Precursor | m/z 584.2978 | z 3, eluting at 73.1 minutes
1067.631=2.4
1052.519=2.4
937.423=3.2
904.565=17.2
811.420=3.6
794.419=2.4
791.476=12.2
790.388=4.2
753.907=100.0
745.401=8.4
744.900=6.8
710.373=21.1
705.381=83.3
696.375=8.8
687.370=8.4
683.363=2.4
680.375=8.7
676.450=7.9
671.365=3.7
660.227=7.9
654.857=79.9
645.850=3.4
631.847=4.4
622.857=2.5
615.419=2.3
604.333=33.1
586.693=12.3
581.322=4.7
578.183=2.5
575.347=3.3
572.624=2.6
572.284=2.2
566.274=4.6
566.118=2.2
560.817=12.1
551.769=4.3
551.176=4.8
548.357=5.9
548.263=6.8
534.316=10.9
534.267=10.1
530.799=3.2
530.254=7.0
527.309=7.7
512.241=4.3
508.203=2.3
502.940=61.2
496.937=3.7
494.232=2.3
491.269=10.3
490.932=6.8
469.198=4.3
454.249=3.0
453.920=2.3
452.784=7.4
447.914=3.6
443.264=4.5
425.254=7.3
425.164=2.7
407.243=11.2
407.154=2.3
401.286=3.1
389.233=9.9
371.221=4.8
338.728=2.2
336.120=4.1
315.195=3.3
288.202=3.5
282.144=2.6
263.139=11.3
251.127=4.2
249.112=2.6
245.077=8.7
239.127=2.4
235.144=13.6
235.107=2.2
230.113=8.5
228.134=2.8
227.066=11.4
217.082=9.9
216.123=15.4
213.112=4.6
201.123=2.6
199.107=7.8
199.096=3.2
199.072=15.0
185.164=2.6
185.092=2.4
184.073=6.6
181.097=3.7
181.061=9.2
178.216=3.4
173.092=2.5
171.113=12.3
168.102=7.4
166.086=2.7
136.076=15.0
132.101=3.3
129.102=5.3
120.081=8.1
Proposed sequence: EDPTTSGIRLFPRDF [99%]
Mods: none
Intensity explained: 52%
Bond coverage: 9 of 14
Protein match: C-type lectin domain family 4 member M (CLEC4M, Q9H2X3)
Observed mass: 1749.872 Da
Ion assignments: 120.081: imm F, 166.086: y1, 171.113: internal GI, 181.097: internal PT-H2O, 199.107: internal PT, 217.082: a2, 227.066: b2-H2O, 245.077: b2, 425.164: b4-H2O, 502.940: y13+++, 534.267: y4, 560.817: y9++, 604.333: y10++, 645.850: y11-H2O++, 654.857: y11++, 696.375: y12-H2O++, 705.381: y12++, 744.900: y13-H2O++, 745.401: y13-H2O++ isotope, 753.907: y13++, 794.419: y6, 811.420: y14++

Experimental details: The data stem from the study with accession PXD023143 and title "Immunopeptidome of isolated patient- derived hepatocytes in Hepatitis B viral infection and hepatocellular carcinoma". Taxon: Homo sapiens. Sample details: extract: HLA-I bound peptides (immunoprecipitation). No protease was used to prepare these peptides. The instrument in this experiment was Orbitrap Fusion Lumos; ions were fragmented by HCD.